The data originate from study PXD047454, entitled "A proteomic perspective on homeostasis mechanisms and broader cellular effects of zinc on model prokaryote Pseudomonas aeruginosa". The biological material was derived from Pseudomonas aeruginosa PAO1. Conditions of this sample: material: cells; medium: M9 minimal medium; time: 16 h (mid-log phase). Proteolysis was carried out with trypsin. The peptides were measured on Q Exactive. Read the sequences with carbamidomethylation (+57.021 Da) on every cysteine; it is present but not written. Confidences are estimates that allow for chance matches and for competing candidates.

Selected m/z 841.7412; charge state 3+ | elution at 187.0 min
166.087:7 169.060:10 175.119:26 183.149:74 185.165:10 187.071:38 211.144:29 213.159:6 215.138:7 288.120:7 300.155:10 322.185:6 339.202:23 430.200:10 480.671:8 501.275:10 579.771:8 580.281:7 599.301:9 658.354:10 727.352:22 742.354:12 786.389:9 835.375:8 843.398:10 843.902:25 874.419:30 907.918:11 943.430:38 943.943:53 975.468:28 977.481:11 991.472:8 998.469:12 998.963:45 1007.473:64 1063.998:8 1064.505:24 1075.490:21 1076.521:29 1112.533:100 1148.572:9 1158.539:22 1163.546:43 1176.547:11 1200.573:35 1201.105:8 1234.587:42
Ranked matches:
1. EGLPIQAESQTLASTTFQNYFR with a sodium ion in place of a proton (+21.982 Da); the site is not settled (90%)
Protein: Protein translocase subunit SecA (secA, Q9LCT3)
Protein positions: 361-382
Protein's organism: Pseudomonas aeruginosa
Precursor neutral mass: 2522.202 Da
Interpreted peaks:
- 169.060: b2-18
- 175.119: y1
- 183.149: int(LP-28)
- 187.071: b2
- 211.144: int(LP)
- 215.138: int(TL)
- 300.155: b3
- 322.185: y2
- 339.202: int(PIQ)
- 599.301: y4
- 727.352: y5
- 874.419: y6
- 907.918: y15^2
- 943.430: y16^2
- 975.468: y7
- 998.469: y17-18^2
- 998.963: y17-17^2
- 1007.473: y17^2
- 1063.998: y18^2
- 1075.490: b10
- 1076.521: y8
- 1112.533: y19^2
- 1158.539: b11-18
- 1163.546: y9
- 1176.547: b11
- 1234.587: y10